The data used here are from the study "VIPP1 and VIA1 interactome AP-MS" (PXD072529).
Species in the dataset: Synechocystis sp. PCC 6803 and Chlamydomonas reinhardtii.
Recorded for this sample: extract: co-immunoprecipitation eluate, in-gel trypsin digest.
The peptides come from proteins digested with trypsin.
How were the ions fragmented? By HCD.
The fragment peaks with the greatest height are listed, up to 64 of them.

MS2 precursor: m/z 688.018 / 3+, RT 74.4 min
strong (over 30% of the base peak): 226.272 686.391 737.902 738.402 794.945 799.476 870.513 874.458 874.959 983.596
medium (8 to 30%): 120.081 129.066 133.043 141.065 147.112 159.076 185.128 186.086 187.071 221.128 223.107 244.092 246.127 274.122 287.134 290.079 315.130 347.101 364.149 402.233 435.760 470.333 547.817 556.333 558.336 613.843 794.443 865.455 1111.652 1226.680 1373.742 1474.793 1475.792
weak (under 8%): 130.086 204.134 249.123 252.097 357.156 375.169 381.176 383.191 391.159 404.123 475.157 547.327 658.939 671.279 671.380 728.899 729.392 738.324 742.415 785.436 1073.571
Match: AGGEC(+57.02)LTFDQLALQRPTGK
ID confidence: almost certain, 99%
Mods: carbamidomethylation on C5 | Chemical formula: C88H144N26O29S | Bond coverage: 16 of 18 | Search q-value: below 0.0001 | Protein's organism: Chlamydomonas reinhardtii | Precursor neutral mass: 2061.032 Da
Marked peaks: 870.513 -> y8, 799.476 -> y7, 738.402 -> y13++ isotope, 737.902 -> y13++, 874.959 -> y15++ isotope, 983.596 -> y9, 686.391 -> y6, 874.458 -> y15++, 794.945 -> y14++ isotope, 794.443 -> y14++, 129.066 -> b2, 187.071 -> int(GE), 246.127 -> int(C(+57.02)L-CO), 186.086 -> b3, 1226.680 -> y11, 244.092 -> int(DQ), 133.043 -> imm. C(cam), 558.336 -> y5, 315.130 -> b4, 402.233 -> y4, 347.101 -> int(GEC(+57.02)), 613.843 -> y11++, 221.128 -> int(TF-CO), 556.333 -> y10++, 120.081 -> imm. F, 1111.652 -> y10, 1475.792 -> y13 isotope, 1373.742 -> y12, 185.128 -> int(LA), 1474.793 -> y13, 147.112 -> y1, 547.817 -> y10-NH3++, 159.076 -> int(TG), 287.134 -> a4, 865.455 -> y15-H2O++, 435.760 -> y8++, 290.079 -> int(EC(+57.02)), 364.149 -> int(TFD), 274.122 -> int(C(+57.02)L), 141.065 -> int(TG-H2O), 249.123 -> int(TF), 375.169 -> int(C(+57.02)LT), 729.392 -> y13-NH3++, 391.159 -> int(FDQ), 357.156 -> int(C(+57.02)LT-H2O), 728.899 -> y13-H2O++, 475.157 -> b5, 204.134 -> y2, 671.279 -> b7-H2O, 547.327 -> y10-H2O++, 404.123 -> int(GGEC(+57.02)), 785.436 -> y14-H2O++, 130.086 -> y1-NH3